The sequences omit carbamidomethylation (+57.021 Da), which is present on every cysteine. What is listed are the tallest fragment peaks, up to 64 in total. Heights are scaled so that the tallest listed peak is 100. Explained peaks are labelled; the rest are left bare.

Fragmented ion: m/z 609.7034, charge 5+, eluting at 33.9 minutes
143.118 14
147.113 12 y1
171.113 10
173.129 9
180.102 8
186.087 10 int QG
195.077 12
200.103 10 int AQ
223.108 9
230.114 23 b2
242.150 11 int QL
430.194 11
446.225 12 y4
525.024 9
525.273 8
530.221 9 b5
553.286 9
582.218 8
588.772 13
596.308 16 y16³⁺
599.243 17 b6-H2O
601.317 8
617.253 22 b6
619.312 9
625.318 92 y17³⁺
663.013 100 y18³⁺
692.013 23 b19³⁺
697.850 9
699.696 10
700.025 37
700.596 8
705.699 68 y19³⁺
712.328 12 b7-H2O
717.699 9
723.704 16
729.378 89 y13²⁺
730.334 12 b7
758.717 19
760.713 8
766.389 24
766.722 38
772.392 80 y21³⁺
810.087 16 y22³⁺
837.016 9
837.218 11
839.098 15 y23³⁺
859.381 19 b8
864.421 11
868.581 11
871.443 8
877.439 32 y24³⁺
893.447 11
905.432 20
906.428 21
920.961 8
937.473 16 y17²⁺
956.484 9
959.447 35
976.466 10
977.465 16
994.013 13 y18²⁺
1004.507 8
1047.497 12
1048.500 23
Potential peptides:
  TQGQDSLEAQLSSLESSRRVHTSTPSDK: very high
Elemental formula: C123H206N40O50
Monoisotopic mass: 3043.4806 Da
Bonds covered: 14 of 27
Protein: Histone-lysine N-methyltransferase 2A (KMT2A, Q03164)
Protein positions: 2791-2818
Neutral mass: 3043.481 Da
Residues whose order the peaks leave open: T1-Q2, G3-Q4, S13-E15, S16-R19, V20-T24, P25-D27

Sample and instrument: The study covers Homo sapiens and Mus musculus. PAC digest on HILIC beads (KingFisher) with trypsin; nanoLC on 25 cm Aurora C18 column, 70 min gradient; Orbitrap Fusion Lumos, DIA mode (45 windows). The digestion used trypsin. The peptide ions were fragmented by HCD; the mass spectrometer was Orbitrap Fusion Lumos.